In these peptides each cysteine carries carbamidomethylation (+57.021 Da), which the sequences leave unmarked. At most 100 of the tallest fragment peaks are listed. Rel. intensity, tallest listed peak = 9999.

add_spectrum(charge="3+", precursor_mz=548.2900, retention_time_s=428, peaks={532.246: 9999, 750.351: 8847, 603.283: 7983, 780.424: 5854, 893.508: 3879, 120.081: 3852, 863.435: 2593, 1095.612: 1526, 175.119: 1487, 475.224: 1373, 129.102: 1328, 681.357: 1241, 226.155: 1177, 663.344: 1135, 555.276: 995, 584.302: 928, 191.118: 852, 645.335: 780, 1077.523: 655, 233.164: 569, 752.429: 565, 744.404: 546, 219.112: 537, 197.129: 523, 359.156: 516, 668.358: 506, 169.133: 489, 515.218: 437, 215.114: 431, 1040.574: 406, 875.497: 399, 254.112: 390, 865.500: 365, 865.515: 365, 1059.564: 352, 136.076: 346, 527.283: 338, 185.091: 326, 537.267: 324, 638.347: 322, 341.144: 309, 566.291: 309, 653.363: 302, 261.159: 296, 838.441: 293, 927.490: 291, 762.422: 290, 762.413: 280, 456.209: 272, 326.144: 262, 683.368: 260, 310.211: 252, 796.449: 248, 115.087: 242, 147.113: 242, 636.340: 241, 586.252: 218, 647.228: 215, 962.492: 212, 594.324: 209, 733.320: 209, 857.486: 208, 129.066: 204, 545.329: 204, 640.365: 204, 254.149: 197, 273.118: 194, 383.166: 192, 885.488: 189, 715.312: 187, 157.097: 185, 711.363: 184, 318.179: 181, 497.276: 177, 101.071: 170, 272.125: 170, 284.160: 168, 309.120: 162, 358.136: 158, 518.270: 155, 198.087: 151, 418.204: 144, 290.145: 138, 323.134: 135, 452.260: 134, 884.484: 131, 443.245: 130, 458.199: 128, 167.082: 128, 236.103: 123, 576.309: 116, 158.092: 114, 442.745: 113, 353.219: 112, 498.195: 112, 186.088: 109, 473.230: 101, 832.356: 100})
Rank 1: unassigned
Measured neutral mass: 1641.848 Da

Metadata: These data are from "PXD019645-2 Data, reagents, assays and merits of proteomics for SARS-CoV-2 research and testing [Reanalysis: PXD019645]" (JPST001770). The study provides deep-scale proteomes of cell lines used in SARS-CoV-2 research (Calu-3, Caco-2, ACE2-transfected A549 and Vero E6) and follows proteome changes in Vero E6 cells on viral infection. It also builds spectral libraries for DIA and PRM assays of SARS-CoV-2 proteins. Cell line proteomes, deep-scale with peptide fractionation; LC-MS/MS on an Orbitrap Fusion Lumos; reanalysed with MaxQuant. The protein sample was treated with trypsin for digestion. Mass spectrometer: Orbitrap Fusion Lumos.